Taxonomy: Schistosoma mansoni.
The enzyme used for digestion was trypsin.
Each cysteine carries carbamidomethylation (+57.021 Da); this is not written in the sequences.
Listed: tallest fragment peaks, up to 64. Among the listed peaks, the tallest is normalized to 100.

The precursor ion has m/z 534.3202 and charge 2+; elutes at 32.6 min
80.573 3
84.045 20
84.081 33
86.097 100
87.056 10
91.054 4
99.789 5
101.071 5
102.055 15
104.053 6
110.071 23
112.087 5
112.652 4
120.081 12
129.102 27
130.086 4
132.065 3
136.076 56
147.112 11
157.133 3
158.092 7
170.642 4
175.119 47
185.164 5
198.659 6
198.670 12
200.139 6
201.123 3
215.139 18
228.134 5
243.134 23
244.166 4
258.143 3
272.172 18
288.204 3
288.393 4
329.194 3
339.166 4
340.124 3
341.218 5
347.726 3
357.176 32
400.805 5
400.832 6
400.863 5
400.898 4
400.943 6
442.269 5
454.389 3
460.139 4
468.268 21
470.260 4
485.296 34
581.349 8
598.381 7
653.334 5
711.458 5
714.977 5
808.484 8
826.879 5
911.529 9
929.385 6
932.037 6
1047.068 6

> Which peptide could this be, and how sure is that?
- IENLLPGRR - 0.99

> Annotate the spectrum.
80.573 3 ?
84.045 20 imm. E-18
84.081 33 ?
86.097 100 imm. L/I
87.056 10 imm. N
91.054 4 ?
99.789 5 ?
101.071 5 ?
102.055 15 imm. E
104.053 6 ?
110.071 23 ?
112.087 5 imm. R-17
112.652 4 ?
120.081 12 ?
129.102 27 ?
130.086 4 ?
132.065 3 ?
136.076 56 ?
147.112 11 ?
157.133 3 ?
158.092 7 y1-17
170.642 4 ?
175.119 47 y1
185.164 5 ?
198.659 6 ?
198.670 12 ?
200.139 6 int NL-28
201.123 3 ?
215.139 18 a2
228.134 5 int NL
243.134 23 b2
244.166 4 ?
258.143 3 ?
272.172 18 ?
288.204 3 ?
288.393 4 ?
329.194 3 ?
339.166 4 b3-18
340.124 3 ?
341.218 5 int NLL
347.726 3 ?
357.176 32 b3
400.805 5 ?
400.832 6 ?
400.863 5 ?
400.898 4 ?
400.943 6 ?
442.269 5 a4
454.389 3 ?
460.139 4 ?
468.268 21 y4-17
470.260 4 b4
485.296 34 y4
581.349 8 y5-17
598.381 7 y5
653.334 5 ?
711.458 5 y6
714.977 5 ?
808.484 8 y7-17
826.879 5 ?
911.529 9 ?
929.385 6 ?
932.037 6 ?
1047.068 6 ?

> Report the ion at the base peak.
The ion imm. L/I accounts for m/z 86.097: the immonium ion of leucine or isoleucine.